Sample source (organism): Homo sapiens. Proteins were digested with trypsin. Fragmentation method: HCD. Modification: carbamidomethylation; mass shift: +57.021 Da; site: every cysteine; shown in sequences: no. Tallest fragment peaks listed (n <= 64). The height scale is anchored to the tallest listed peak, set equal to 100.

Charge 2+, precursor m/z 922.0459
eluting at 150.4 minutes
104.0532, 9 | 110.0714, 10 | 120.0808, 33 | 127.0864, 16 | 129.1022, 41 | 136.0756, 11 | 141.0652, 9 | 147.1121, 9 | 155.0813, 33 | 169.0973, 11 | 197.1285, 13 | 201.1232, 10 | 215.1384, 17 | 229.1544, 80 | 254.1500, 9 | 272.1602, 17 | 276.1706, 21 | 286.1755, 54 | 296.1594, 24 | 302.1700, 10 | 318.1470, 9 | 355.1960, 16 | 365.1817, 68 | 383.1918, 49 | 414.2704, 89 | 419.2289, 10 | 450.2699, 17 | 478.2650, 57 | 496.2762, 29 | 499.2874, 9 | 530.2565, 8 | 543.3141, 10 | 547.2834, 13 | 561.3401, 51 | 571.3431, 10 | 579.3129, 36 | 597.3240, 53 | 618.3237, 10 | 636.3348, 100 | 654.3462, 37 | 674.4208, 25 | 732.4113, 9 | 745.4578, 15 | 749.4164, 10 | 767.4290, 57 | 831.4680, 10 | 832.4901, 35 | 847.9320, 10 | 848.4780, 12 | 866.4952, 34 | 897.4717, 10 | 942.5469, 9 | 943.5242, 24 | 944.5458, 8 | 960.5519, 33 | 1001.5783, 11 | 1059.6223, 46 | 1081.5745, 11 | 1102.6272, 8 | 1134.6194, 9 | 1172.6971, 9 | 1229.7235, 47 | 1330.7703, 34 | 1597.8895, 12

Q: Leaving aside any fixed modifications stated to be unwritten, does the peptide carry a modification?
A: The answer is no.

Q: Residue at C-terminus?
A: L/I = leucine or isoleucine.

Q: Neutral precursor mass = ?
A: Mass (neutral) 1842.077 Da, computed as (m/z − 1.00728) × 2.

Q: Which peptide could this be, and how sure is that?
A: QIASLTGLVQSALFKGPI (confidence 90%)

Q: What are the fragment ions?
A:
- immonium F, 120.0808
- internal-GP-CO, 127.0864
- internal-GP, 155.0813
- internal-LT-H2O, 197.1285
- internal-SL, 201.1232
- internal-LT, 215.1384
- y2, 229.1544
- internal-IAS-H2O, 254.1500
- internal-IAS, 272.1602
- internal-FK, 276.1706
- y3, 286.1755
- b3-NH3, 296.1594
- internal-SLT, 302.1700
- b4-NH3, 383.1918
- y4, 414.2704
- internal-SALF, 419.2289
- b5-NH3, 496.2762
- y5, 561.3401
- b6-NH3, 597.3240
- b7-NH3, 654.3462
- y6, 674.4208
- y7, 745.4578
- b8-NH3, 767.4290
- y8, 832.4901
- b9-NH3, 866.4952
- y9-H2O, 942.5469
- y9-NH3, 943.5242
- y9, 960.5519
- y10, 1059.6223
- b11-NH3, 1081.5745
- y11, 1172.6971
- y12, 1229.7235
- y13, 1330.7703
- b16-NH3, 1597.8895

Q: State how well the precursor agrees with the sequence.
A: The calculated m/z equals 922.0380; accordingly, the error equals +8.5 ppm.

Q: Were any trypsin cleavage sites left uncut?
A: Missed after K15; count 1.

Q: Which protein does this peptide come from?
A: Sickle tail protein homolog (KIAA1217, Q5T5P2), residues 569 to 586.